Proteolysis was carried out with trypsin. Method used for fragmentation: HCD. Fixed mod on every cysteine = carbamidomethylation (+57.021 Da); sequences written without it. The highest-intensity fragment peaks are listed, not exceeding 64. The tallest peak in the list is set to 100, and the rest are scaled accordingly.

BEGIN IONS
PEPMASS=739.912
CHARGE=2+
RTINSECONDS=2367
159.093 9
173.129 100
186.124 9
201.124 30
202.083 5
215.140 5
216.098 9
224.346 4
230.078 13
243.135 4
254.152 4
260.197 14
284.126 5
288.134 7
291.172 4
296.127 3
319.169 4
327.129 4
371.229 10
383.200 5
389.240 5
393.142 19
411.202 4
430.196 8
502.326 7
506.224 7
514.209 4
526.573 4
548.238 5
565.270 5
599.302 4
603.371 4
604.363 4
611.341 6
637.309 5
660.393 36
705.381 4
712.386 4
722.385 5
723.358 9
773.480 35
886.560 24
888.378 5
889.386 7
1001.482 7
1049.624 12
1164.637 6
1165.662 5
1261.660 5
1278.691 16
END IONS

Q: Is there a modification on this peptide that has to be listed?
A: None.

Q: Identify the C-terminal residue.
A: Lysine, K.

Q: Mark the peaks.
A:
  260.20 y(2) +LK
  389.24 y(3) +E
  502.33 y(4) +L
  603.37 y(5) +T
  660.39 y(6) +G
  773.48 y(7) +I
  886.56 y(8) +L
  1049.62 y(9) +Y
  1278.69 y(11) +ND
  201.12 b(2) +SI
  430.20 b(4) +ND
  371.23 y(3)-H2O
  1261.66 y(11)-NH3
  173.13 a(2)
  202.08 int(ND-CO)
  215.14 int(TL)
  230.08 int(ND)
  243.14 int(LE)
  393.14 int(NDY)
  506.22 int(INDY)

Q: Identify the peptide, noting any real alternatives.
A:
1) SINDYLIGTLELK - 99%

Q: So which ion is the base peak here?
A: The signal at m/z 173.129 corresponds to a(2), namely the first 2 residues (SI), charge 1+, minus CO.